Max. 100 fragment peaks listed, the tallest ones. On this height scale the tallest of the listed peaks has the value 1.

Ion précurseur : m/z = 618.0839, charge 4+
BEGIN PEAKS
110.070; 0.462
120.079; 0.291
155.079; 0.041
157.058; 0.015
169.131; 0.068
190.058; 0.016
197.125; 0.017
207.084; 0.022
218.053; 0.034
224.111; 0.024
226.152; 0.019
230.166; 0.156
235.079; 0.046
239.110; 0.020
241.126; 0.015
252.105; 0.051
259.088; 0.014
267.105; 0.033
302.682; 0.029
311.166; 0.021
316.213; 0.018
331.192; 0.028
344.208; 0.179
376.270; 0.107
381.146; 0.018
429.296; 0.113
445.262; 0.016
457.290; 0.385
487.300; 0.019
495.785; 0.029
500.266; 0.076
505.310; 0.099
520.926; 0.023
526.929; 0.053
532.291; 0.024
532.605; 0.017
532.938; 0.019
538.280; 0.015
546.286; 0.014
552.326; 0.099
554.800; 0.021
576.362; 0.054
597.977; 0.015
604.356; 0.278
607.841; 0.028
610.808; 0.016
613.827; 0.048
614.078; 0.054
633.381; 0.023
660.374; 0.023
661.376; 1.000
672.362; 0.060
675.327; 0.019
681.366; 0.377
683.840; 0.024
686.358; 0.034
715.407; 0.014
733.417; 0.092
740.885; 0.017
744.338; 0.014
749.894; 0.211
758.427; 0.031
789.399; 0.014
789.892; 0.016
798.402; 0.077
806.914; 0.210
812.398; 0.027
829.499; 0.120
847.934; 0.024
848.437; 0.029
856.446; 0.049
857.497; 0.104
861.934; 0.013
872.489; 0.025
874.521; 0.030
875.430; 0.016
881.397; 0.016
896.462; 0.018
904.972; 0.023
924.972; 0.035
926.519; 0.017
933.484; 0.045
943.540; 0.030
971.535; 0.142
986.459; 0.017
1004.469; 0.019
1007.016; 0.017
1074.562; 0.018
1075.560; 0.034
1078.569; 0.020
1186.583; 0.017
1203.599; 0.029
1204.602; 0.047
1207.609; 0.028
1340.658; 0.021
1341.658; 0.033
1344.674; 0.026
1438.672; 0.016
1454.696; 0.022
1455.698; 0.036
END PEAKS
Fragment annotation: 376.27 [y1 +K[TMT6plex]] | 505.31 [y2 +E] | 733.42 [y4 +DL] | 445.26 [y5²⁺ +R] | 495.79 [y6²⁺ +T] | 552.33 [y7²⁺ +L] | 681.37 [y9²⁺ +EE] | 749.89 [y10²⁺ +H] | 500.27 [y10³⁺] | 806.91 [y11²⁺ +N] | 538.28 [y11³⁺] | 856.45 [y12²⁺ +V] | 904.97 [y13²⁺ +P] | 933.48 [y14²⁺ +G] | 1007.02 [y15²⁺ +F] | 344.21 [b1 +[TMT6plex]-N] | 457.29 [b2 +L] | 604.36 [b3 +F] | 661.38 [b4 +G] | 758.43 [b5 +P] | 857.50 [b6 +V] | 971.54 [b7 +N] | 554.80 [b8²⁺ +H] | 683.84 [b10²⁺ +EE] | 487.30 [y2-H2O] | 715.41 [y4-H2O] | 872.49 [y5-NH3] | 607.84 [y8-H2O²⁺] | 672.36 [y9-H2O²⁺] | 740.89 [y10-H2O²⁺] | 798.40 [y11-NH3²⁺] | 847.93 [y12-NH3²⁺] | 896.46 [y13-NH3²⁺] | 924.97 [y14-NH3²⁺] | 546.29 [b8-NH3²⁺] | 610.81 [b9-NH3²⁺] | 675.33 [b10-NH3²⁺] | 316.21 [a1] | 429.30 [a2] | 576.36 [a3] | 633.38 [a4] | 829.50 [a6] | 943.54 [a7] | 613.83 [prec-NH3⁴⁺] | 155.08 [internal GP] | 169.13 [internal PV-CO] | 197.13 [internal PV] | 224.11 [internal NH-CO] | 239.11 [internal HE-CO] | 252.11 [internal NH] | 259.09 [internal EE] | 267.11 [internal HE] | 311.17 [internal PVN] | 381.15 [internal NHE] | 110.07 [imm. H] | 120.08 [imm. F] | 230.17 [intact tag] | 614.08 [prec-NH3⁴⁺ isotope] | 848.44 [y12-NH3²⁺ isotope]
Candidates, best first:
* [TMT6plex]-NLFGPVNHEELTRDLEK[TMT6plex] 99%
Modifications: a TMT 6/10/11-plex tag on the N-terminus and a TMT 6/10/11-plex tag on K17; Precursor mass error: -14.7 ppm; Explained intensity: 85%; Source protein: Cyclin-dependent kinase inhibitor 1B (Cdkn1b, P46414); Protein positions: 31-47; Precursor neutral mass: 2468.306 Da; Order taken from the database: D14-L15

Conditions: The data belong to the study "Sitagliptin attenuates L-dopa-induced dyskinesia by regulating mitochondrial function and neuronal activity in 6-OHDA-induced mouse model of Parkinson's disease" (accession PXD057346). The sample originates from Mus musculus. Enzymatic digestion was performed using trypsin. Run on Orbitrap Exploris 240, fragmented with HCD.